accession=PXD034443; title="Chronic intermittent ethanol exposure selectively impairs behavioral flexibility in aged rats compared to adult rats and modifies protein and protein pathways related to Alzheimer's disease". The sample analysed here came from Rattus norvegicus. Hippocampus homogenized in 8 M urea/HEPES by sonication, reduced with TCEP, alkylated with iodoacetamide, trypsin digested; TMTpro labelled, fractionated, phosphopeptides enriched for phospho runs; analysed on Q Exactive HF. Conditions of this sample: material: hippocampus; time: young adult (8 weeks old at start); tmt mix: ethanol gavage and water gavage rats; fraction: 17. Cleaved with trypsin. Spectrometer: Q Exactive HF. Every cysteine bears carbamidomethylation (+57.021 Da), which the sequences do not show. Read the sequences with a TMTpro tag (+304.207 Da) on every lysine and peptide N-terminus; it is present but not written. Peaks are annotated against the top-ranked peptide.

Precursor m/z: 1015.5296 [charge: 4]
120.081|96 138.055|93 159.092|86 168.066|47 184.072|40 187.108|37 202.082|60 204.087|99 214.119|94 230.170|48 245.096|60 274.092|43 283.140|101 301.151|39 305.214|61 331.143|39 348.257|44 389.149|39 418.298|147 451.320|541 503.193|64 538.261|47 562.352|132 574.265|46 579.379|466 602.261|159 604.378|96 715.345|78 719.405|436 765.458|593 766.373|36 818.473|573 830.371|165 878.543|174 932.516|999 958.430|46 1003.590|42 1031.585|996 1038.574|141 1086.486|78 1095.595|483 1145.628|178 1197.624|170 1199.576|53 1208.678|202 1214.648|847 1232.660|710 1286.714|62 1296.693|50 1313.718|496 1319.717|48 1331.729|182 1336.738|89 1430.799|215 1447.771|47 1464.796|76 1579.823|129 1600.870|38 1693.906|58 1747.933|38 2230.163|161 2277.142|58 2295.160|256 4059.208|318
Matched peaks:
- 451.32: y1 +K
- 579.38: y2 +Q
- 765.46: y3 +W
- 878.54: y4 +L
- 1038.57: y5 +C
- 1095.60: y6 +G
- 1208.68: y7 +L
- 1336.74: y8 +Q
- 1464.80: y9 +Q
- 1579.82: y10 +D
- 418.30: b1 +I
- 604.38: b2 +W
- 719.41: b3 +D
- 818.47: b4 +V
- 932.52: b5 +N
- 1031.59: b6 +V
- 1145.63: b7 +N
- 1232.66: b8 +S
- 1331.73: b9 +V
- 1430.80: b10 +V
- 562.35: y2-NH3
- 1319.72: y8-NH3
- 1447.77: y9-NH3
- 2230.16: y17-CH4SO
- 2277.14: y17-NH3
- 1214.65: b8-H2O
- 1313.72: b9-H2O
- 1600.87: b12-H2O
- 1747.93: b13-H2O
- 1003.59: a6
- 184.07: int NS-H2O
- 187.11: int SV
- 202.08: int NS
- 214.12: int VN
- 245.10: int PM(+15.99)
- 283.14: int VNS-H2O
- 301.15: int VNS
- 331.14: int LGC
- 389.15: int PM(+15.99)GS
- 503.19: int PM(+15.99)GSN
- 602.26: int PM(+15.99)GSNV
- 120.08: Imm-F
- 159.09: Imm-W
- 305.21: intact tag
Best match: IWDVNVNSVVSTFPM(+15.99)GSNVLDQQLGCLWQK
Confidence in the match: 99%
Modified residues: oxidation on M15; Molecular formula: C169[13C]14H286N42[15N]4O53S2; Precursor mass error: +0.1 ppm; Bond coverage: 20 of 29; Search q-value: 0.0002; Source protein: WD repeat-containing protein 1 (Wdr1, Q5RKI0); Position in protein: 260-289; Precursor neutral mass: 4058.089 Da; Order taken from the database: S11-L20